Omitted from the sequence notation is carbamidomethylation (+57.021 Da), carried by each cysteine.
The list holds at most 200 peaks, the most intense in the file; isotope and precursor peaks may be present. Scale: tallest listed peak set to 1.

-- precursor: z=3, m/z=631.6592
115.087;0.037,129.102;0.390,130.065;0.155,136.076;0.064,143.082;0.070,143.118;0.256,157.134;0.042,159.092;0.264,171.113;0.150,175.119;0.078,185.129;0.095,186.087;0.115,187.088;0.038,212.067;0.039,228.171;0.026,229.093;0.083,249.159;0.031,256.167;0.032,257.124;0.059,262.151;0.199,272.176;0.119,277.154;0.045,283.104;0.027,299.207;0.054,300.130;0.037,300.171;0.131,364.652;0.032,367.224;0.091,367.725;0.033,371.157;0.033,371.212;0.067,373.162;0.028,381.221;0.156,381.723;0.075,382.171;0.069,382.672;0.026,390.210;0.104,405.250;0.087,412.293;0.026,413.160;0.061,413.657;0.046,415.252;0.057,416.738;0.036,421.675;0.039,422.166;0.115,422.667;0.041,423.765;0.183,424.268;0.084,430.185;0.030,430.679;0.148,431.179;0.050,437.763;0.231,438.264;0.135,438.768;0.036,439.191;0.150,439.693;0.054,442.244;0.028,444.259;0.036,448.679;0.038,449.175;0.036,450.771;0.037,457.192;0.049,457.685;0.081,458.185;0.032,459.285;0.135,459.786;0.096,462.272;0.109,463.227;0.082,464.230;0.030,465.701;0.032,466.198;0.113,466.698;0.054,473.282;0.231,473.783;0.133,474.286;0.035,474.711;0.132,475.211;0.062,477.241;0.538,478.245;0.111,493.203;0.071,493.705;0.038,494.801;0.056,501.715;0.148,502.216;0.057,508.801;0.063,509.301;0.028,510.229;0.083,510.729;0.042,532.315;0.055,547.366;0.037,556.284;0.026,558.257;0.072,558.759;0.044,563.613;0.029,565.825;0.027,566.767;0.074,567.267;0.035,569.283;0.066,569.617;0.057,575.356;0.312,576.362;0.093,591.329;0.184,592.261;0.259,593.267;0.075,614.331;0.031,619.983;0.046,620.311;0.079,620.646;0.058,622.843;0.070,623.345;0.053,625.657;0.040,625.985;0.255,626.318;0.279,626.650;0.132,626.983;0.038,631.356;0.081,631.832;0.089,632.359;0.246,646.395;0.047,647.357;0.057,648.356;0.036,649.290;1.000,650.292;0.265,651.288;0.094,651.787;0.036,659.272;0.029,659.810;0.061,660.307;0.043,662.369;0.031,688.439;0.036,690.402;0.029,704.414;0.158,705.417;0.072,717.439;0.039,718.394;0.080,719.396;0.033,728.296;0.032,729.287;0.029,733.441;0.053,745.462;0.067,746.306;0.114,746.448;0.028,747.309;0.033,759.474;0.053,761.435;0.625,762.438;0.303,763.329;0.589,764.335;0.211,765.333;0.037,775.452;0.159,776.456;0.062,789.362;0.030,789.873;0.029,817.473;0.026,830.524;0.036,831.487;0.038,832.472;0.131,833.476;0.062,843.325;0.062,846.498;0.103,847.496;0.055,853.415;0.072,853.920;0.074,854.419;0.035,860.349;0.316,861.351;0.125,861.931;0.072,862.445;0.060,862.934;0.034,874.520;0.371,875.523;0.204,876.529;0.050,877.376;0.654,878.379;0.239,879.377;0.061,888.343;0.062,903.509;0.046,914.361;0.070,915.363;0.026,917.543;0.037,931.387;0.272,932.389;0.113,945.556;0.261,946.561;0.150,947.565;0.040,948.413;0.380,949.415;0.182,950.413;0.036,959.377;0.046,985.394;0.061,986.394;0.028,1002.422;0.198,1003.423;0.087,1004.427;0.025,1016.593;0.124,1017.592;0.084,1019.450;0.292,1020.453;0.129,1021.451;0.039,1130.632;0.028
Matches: {"AVKYLWLAANNGDSQSR": "99%"}
Modified residues: none
Matched intensity: 72%
Cleavages seen: 14 of 16
Fragment annotation:
y1	175.12
y2	262.15
y3	390.21
y4	477.24
y6	649.29
y7	763.33
y7^2+	382.17
y8	877.38
y8^2+	439.19
y9	948.41
y9^2+	474.71
y10	1019.45
y10^2+	510.23
y11^2+	566.77
y12^2+	659.81
y15^2+	861.93
b2	171.11
b3	299.21
b4	462.27
b5	575.36
b6	761.44
b6^2+	381.22
b7	874.52
b7^2+	437.76
b8	945.56
b8^2+	473.28
b9	1016.59
b9^2+	508.80
b10	1130.63
b10^2+	565.83
b11^2+	622.84
y7-17	746.31
y7-18^2+	373.16
y8-17	860.35
y8-18^2+	430.19
y8-17^2+	430.68
y9-17	931.39
y9-18^2+	465.70
y9-17^2+	466.20
y10-17	1002.42
y10-17^2+	501.72
y11-17^2+	558.26
y15-17^2+	853.42
b4-18	444.26
b11-17^2+	614.33
a2	143.12
a6	733.44
precursor-18^3+	625.66
precursor-17^3+	625.99
int AA-28	115.09
int AA	143.08
int LA-28	157.13
int LA	185.13
int AN	186.09
int VK	228.17
int NN	229.09
int YL-28	249.16
int LAA	256.17
int AAN	257.12
int LW-28	272.18
int YL	277.15
int ANN	300.13
int LW	300.17
int KYL	405.25
int WLAA	442.24
int KYLW	591.33
Y immonium	136.08
W immonium	159.09
b6^2+ M+1	381.72
y7^2+ M+1	382.67
y8-17^2+ M+1	431.18
b7^2+ M+1	438.26
b7^2+ M+2	438.77
y8^2+ M+1	439.69
y9-17^2+ M+1	466.70
b8^2+ M+1	473.78
b8^2+ M+2	474.29
y9^2+ M+1	475.21
y4 M+1	478.25
y10-17^2+ M+1	502.22
b9^2+ M+1	509.30
y10^2+ M+1	510.73
y11-17^2+ M+1	558.76
y11^2+ M+1	567.27
b5 M+1	576.36
b11^2+ M+1	623.35
precursor-17^3+ M+1	626.32
precursor-17^3+ M+2	626.65
precursor-17^3+ M+3	626.98
y6 M+1	650.29
y12^2+ M+1	660.31
y7-17 M+1	747.31
b6 M+1	762.44
y7 M+1	764.34
y7 M+2	765.33
y15-17^2+ M+1	853.92
y15-17^2+ M+2	854.42
y8-17 M+1	861.35
b7 M+1	875.52
b7 M+2	876.53
y8 M+1	878.38
y8 M+2	879.38
y9-17 M+1	932.39
b8 M+1	946.56
b8 M+2	947.57
y9 M+1	949.42
y9 M+2	950.41
y10-17 M+1	1003.42
y10-17 M+2	1004.43
b9 M+1	1017.59
y10 M+1	1020.45
y10 M+2	1021.45

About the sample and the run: The sample: run type: standard. Precursors were fragmented using HCD. The peptides are synthetic standards.